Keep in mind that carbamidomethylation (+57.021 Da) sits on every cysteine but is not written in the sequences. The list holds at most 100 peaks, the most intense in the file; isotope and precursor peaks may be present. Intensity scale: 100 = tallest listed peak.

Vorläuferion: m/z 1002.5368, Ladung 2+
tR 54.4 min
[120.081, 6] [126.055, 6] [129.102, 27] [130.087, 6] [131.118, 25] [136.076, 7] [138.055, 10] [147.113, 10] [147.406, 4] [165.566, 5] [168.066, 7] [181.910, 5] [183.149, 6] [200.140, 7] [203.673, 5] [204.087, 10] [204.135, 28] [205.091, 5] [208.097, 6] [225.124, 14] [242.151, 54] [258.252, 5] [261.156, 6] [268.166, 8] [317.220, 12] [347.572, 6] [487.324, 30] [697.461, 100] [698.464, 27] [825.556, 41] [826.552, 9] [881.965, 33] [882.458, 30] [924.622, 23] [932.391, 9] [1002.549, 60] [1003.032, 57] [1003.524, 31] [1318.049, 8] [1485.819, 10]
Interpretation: LQYNSDNNMVKPLGLLGK (99%)
Modifications: none
Elemental formula: C88H146N24O27S
Monoisotopic mass: 2003.0510 Da
Error: +4.0 ppm
From protein: Retinoic acid early transcript 1E (RAET1E, Q8TD07)
Species: Homo sapiens
Residues the ladder does not order: L1-Q2, Y3-N4, S5-M9, P12-L13, G14-L15
Ions assigned: 147.11 -> y1 +K, 204.14 -> y2 +G, 317.22 -> y3 +L, 487.32 -> y5 +GL, 697.46 -> y7 +PL, 825.56 -> y8 +K, 924.62 -> y9 +V, 1485.82 -> y14, 881.97 -> y16^2+ +YN, 242.15 -> b2 +LQ, 129.10 -> y1-H2O, 130.09 -> y1-NH3, 225.12 -> b2-NH3, 268.17 -> int. PLG, 136.08 -> Y immonium, 698.46 -> y7 13C, 826.55 -> y8 13C

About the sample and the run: Sampled organism(s): Homo sapiens. These are HCD spectra.